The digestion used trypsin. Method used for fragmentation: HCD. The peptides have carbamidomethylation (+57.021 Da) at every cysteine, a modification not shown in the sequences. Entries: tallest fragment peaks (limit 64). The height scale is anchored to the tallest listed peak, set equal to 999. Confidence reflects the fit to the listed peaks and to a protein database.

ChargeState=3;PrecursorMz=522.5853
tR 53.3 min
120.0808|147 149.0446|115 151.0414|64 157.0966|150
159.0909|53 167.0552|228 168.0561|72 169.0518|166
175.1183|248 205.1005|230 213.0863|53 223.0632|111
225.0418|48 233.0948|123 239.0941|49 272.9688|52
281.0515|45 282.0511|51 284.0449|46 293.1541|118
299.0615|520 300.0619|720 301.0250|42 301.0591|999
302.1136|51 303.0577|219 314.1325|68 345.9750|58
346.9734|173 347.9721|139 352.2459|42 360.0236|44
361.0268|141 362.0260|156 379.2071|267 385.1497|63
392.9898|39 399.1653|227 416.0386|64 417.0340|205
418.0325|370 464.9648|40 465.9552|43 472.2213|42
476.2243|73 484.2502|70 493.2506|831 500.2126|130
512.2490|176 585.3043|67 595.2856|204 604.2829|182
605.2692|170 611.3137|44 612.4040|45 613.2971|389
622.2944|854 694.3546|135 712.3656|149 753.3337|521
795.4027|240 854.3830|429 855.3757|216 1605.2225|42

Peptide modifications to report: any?
Nope.

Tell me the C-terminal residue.
Arginine, symbol R.

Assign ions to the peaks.
- F immonium, 120.0808
- W immonium, 159.0909
- y1, 175.1183
- int TM-CO, 205.1005
- int PD, 213.0863
- int TM, 233.0948
- int DW, 302.1136
- b3, 314.1325
- y3, 379.2071
- int PDW, 399.1653
- a4, 472.2213
- y4-NH3, 476.2243
- y4, 493.2506
- b4, 500.2126
- int PDWL, 512.2490
- a5, 585.3043
- b5-H2O, 595.2856
- y5-H2O, 604.2829
- y5-NH3, 605.2692
- int PDWLV, 611.3137
- b5, 613.2971
- y5, 622.2944
- b6-H2O, 694.3546
- b6, 712.3656
- y6, 753.3337
- b7-H2O, 795.4027
- y7, 854.3830

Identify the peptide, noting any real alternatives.
TPDWLVTMENGFR, probability 0.99

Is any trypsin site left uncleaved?
No site was missed.

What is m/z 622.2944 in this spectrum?
The peak at m/z 622.2944 is assigned to y5, which represents the last 5 residues (ENGFR), charge 1+.

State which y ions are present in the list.
y1, y3, y4, y5, y6 and y7.